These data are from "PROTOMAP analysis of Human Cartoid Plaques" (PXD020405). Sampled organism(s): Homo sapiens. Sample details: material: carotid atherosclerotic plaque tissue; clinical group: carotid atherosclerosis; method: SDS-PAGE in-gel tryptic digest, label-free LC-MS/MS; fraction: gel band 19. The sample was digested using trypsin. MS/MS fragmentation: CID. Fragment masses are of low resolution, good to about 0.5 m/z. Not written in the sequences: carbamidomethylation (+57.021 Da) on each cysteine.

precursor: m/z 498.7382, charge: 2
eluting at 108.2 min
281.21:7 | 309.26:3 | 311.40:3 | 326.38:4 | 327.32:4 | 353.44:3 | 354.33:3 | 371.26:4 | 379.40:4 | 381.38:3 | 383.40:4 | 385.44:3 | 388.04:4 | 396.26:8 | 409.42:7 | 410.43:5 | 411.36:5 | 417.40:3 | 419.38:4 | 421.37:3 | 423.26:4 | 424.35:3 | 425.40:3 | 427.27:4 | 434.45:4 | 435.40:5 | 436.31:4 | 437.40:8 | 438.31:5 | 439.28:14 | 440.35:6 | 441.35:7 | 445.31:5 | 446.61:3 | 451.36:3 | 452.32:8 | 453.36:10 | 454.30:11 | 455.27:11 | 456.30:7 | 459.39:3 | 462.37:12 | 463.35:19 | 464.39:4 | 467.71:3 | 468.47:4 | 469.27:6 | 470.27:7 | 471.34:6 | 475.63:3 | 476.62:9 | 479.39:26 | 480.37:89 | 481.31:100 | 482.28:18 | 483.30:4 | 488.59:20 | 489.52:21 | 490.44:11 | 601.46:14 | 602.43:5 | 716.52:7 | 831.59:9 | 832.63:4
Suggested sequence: VQPYLDDF
Reliability: 30%
Next best: none found
Measured neutral mass: 995.462 Da
Matched peaks:
601.46	b(5)
831.59	b(7)
396.26	y(3)
281.21	y(2)
716.52	b(6)
602.43	b(5) isotope
832.63	b(7) isotope